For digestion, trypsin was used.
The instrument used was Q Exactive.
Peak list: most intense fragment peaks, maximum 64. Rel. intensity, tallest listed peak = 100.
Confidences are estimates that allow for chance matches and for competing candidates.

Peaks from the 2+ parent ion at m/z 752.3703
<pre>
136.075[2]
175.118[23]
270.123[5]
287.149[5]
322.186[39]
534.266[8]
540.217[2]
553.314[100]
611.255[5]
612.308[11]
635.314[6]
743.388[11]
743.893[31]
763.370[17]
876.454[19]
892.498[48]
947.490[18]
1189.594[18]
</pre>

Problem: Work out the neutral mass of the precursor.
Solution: Mass (neutral) 1502.726 Da, computed as (m/z − 1.00728) × 2.

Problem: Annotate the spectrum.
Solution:
y1 +R: 175.12
y2 +F: 322.19
y4 +PD: 534.27
y5 +T: 635.31
y6 +Q: 763.37
y7 +I: 876.45
y8 +A: 947.49
y10 +NQ: 1189.59
b4-NH3: 540.22
b5-NH3: 611.26
a2: 287.15

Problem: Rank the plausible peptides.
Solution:
#1 QWNQAIQTPDFR | 0.99